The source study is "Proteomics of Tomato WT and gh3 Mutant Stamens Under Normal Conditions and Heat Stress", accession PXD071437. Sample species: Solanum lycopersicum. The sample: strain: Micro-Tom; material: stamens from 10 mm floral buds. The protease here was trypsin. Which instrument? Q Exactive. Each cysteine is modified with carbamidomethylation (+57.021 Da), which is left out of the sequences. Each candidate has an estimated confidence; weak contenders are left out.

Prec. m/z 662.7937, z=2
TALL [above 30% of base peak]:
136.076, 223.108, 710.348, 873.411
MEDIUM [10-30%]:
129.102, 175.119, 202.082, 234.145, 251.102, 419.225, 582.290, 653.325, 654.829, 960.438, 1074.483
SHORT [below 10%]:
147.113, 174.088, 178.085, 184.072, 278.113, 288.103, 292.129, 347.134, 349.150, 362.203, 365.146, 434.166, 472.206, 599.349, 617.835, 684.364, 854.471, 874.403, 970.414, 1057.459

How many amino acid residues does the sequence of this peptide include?
A total of 12 residues.

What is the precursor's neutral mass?
That works out to 1323.573 Da: (m/z − 1.00728) × 2.

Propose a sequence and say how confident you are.
SYNSYGAYGQSK
Assignment confidence: near certain, 99%

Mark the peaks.
129.102 y1-H2O; 136.076 immonium Y; 147.113 y1; 174.088 int. NS-CO; 184.072 int. NS-H2O; 202.082 int. NS; 223.108 a2; 234.145 y2; 251.102 b2; 278.113 int. YN; 292.129 int. YGA; 347.134 b3-H2O; 349.150 int. YGQ; 362.203 y3; 365.146 b3; 419.225 y4; 434.166 b4-H2O; 472.206 y9-NH3²⁺; 582.290 y5; 653.325 y6; 710.348 y7; 873.411 y8; 960.438 y9; 1057.459 y10-NH3; 1074.483 y10

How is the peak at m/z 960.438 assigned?
The ion observed at m/z 960.438 is y9. It represents the last 9 residues (SYGAYGQSK), charge 1+.

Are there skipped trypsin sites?
Count: 0.